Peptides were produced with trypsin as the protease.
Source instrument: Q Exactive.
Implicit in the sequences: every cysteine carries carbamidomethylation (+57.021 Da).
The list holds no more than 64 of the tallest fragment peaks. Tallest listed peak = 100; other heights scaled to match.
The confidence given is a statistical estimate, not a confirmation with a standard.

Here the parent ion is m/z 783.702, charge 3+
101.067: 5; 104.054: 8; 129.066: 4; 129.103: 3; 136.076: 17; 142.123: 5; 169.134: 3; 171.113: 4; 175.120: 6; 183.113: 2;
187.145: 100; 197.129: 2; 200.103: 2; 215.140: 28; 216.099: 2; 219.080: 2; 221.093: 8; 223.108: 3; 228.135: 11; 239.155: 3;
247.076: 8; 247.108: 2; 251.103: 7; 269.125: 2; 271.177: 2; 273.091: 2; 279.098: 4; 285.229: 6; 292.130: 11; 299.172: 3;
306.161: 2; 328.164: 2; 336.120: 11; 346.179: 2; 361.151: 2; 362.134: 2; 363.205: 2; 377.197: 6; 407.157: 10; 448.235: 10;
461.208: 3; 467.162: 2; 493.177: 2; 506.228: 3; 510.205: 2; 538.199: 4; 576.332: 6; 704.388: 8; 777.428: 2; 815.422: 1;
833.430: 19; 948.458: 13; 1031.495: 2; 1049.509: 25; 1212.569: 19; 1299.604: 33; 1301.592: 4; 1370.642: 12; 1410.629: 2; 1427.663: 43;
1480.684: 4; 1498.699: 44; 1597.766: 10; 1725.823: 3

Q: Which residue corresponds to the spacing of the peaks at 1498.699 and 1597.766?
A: Here the gap is 99.067, a match for valine (V) with its residue mass of 99.068.

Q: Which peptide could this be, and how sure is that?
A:
1) TIMDYGAVAGASYTDEQKAAMR (prob. 99%)

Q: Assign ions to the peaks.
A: {"y(1)": 175.120, "y(2)": 306.161, "y(3)": 377.197, "y(4)": 448.235, "y(5)": 576.332, "y(6)": 704.388, "y(7)": 833.430, "y(8)": 948.458, "y(9)": 1049.509, "y(10)": 1212.569, "y(11)": 1299.604, "y(12)": 1370.642, "y(13)": 1427.663, "y(14)": 1498.699, "y(15)": 1597.766, "y(17)": 1725.823, "b(2)": 215.140, "b(3)": 346.179, "b(4)": 461.208, "y(7)-H2O": 815.422, "y(9)-H2O": 1031.495, "y(13)-NH3": 1410.629, "y(14)-H2O": 1480.684, "b(2)-H2O": 197.129, "a(2)": 187.145, "internal GA": 129.066, "internal AV": 171.113, "internal AGA": 200.103, "internal GAS": 216.099, "internal MD-CO": 219.080, "internal YG": 221.093, "internal SY-CO": 223.108, "internal GAV": 228.135, "internal MD": 247.076, "internal SY": 251.103, "internal KAA": 271.177, "internal DY": 279.098, "internal YGA": 292.130, "internal GAVA": 299.172, "internal DYG": 336.120, "internal DYGA": 407.157, "internal MDYG": 467.162, "imm(M)": 104.054, "imm(Y)": 136.076}

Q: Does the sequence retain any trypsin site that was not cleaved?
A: The enzyme failed to cut after K18, giving a count of 1.

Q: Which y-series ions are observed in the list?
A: y1, y2, y3, y4, y5, y6, y7, y8, y9, y10, y11, y12, y13, y14, y15 and y17.

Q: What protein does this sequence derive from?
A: Flagellar filament outer layer protein (flaA, A0A0B7GZY3, Treponema phagedenis), residues 50 to 71.

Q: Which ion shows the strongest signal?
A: At m/z 187.145: a(2), corresponding to the first 2 residues (TI), charge 1+, minus CO.